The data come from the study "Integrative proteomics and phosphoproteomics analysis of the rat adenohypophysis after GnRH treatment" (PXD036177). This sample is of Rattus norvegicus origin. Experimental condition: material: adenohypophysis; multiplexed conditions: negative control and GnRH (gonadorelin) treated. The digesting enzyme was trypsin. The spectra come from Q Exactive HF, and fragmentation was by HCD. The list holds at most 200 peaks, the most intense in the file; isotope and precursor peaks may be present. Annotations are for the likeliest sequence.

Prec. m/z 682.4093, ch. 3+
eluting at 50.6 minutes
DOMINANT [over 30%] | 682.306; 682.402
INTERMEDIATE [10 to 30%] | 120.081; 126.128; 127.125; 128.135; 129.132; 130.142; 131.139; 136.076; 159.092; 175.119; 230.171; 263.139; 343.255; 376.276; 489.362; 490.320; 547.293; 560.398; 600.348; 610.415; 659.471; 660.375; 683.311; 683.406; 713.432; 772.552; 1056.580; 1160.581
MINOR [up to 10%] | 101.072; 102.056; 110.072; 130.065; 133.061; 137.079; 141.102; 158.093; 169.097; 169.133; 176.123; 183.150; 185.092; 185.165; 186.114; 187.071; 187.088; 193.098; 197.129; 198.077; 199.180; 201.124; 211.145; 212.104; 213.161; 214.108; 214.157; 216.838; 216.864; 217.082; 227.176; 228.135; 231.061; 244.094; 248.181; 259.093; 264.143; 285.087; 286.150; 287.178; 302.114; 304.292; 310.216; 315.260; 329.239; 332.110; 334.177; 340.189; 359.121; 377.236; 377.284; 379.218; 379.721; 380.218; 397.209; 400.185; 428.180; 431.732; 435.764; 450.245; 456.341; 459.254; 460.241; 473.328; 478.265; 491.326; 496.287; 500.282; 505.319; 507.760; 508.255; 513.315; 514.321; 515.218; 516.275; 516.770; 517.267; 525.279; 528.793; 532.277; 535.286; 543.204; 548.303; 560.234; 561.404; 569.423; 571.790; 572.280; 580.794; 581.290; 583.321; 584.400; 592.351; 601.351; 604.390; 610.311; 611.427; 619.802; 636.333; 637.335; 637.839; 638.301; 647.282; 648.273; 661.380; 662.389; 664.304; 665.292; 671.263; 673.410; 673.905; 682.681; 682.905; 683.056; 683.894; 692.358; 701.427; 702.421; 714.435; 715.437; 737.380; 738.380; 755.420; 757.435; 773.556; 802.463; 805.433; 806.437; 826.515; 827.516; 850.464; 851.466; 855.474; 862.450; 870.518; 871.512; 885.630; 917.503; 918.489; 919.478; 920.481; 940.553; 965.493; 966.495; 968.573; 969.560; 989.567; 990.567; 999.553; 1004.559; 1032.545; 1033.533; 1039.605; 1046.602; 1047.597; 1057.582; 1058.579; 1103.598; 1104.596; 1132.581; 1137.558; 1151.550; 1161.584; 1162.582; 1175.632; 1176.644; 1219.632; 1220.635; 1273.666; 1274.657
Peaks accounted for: 101.072 [imm(Q)], 120.081 [imm(F)], 126.128 [reporter], 127.125 [reporter], 128.135 [reporter], 129.132 [reporter], 130.142 [reporter], 131.139 [reporter], 230.171 [whole tag], 332.110 [int TDD], 359.121 [int DDQ], 376.276 [y1], 377.236 [b1], 428.180 [int PNTD], 489.362 [y2], 490.320 [b2], 491.326 [b2 iso1], 543.204 [int PNTDD], 560.398 [y3], 561.404 [y3 iso1], 659.471 [y4], 671.263 [int PNTDDQ], 701.427 [b4], 772.552 [y5], 773.556 [y5 iso1], 802.463 [b5], 885.630 [y6], 917.503 [b6], 1132.581 [a8], 1160.581 [b8], 1161.584 [b8 iso1], 1162.582 [b8 iso2], 1273.666 [b9]
Assignment: [TMT6plex]-FIPNTDDQIIVALK[TMT6plex]
Posterior probability: 99%
Modified residues: a TMT 6/10/11-plex tag on the N-terminus and a TMT 6/10/11-plex tag on K14
Chemical formula: C89[13C]8H159N19[15N]2O26
Calculated monoisotopic mass: 2044.1974 Da
Precursor error: +4.2 ppm
Explained intensity: 25%
Bonds covered: 11 of 13
Observed mass: 2044.206 Da
Order not shown by the fragments: P3-N4, D7-Q8